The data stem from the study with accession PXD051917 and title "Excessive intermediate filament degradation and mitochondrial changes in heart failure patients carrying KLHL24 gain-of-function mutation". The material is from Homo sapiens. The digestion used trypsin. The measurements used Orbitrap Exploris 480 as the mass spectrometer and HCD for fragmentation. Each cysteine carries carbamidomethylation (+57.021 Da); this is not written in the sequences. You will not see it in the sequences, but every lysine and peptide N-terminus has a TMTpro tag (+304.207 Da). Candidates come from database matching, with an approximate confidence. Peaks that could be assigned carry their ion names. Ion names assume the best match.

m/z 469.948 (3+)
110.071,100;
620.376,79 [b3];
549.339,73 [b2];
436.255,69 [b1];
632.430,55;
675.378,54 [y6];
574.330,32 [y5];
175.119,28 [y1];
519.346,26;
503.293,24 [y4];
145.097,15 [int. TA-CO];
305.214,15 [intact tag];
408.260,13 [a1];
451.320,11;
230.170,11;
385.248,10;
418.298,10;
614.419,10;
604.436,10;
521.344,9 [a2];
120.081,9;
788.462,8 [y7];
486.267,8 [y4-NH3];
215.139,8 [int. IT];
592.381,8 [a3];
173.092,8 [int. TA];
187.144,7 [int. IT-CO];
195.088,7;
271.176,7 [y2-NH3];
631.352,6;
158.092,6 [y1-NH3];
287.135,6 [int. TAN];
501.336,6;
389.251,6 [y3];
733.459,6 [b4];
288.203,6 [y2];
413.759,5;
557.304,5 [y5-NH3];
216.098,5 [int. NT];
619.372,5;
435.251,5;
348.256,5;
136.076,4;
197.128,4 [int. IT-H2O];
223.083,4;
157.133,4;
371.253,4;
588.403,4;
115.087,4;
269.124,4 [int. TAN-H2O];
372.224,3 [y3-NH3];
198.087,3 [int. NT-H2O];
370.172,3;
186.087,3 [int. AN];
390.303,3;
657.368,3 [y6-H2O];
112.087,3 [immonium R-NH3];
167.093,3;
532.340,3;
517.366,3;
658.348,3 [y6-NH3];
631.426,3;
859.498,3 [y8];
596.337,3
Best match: MLAITANTLR (prob. 0.99)
Calculated monoisotopic mass: 1406.8240 Da | Protein's organism: Homo sapiens